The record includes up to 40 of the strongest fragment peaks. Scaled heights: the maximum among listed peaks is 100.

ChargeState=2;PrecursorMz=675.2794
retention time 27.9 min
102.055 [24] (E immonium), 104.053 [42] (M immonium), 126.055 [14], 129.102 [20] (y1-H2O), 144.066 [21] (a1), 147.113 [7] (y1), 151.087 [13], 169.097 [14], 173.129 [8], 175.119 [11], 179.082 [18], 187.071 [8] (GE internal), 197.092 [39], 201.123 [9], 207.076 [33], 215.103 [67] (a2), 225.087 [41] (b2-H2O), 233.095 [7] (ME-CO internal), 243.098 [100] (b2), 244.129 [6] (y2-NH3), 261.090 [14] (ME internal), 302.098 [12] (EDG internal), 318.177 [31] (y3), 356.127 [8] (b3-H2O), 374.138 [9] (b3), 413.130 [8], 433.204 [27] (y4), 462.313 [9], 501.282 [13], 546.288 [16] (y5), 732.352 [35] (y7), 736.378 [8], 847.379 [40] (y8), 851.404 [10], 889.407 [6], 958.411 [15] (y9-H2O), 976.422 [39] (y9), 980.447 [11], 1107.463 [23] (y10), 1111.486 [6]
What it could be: {"(ac)-EAMEDGEIDGNK": "99%"}
Modifications: acetylation on the N-terminus
Formula: C53H84N14O25S
Matched intensity: 73%
Protein: Nucleolin (NCL, P19338)
Residues: 628-639
Species: Homo sapiens

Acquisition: The sample is from Homo sapiens. The sample: strain: SH-SY5Y; material: cells; genotype: tetracycline-inducible TrkA expression, induced; treatment: NGF, unstimulated control (SILAC mix); method: Q Exactive, triple SILAC labelling; extract: whole proteome, fractionated; silac time points: 0, 24, 48 h; fraction: F3. Digested with trypsin. Acquired with HCD fragmentation.